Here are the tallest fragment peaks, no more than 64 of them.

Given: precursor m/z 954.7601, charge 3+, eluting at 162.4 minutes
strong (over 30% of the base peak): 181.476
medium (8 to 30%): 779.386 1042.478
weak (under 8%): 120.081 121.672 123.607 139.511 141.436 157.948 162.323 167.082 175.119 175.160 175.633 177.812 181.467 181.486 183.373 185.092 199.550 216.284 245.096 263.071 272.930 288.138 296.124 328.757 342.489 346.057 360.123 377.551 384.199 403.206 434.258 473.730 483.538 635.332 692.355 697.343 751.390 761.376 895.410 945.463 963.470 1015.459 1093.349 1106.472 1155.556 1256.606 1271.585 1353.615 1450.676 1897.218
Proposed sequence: (+304.21)-EGGSGSPSFSSPM(+15.99)DIFDM(+15.99)FFGGGGR
Confidence: 0.90
Mods: a TMTpro tag on the N-terminus, oxidation on M13 and oxidation on M18 | Theoretical neutral mass: 2861.2597 Da | Mass error: -0.4 ppm | Matched intensity: 37% | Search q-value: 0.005 | Measured neutral mass: 2861.258 Da | Order not fixed by the main ion series: G2-S4, P7-S8, F9-I15, F16-M18
Fragment ions: 120.081 = imm(F), 175.119 = y1, 360.123 = internal PM(+15.99)D, 403.206 = y5, 434.258 = b1, 635.332 = b4, 692.355 = b5, 697.343 = y7, 751.390 = a6, 761.376 = b6-18, 779.386 = b6, 895.410 = y9-64, 945.463 = b8-18, 963.470 = b8, 1042.478 = y10-64, 1106.472 = y10, 1155.556 = y11-64

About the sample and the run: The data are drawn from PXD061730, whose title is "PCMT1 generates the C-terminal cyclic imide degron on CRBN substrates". The study covers Homo sapiens and Mus musculus. Proteins were proteolysed with trypsin. Spectra were acquired by HCD fragmentation; the instrument was Orbitrap Eclipse.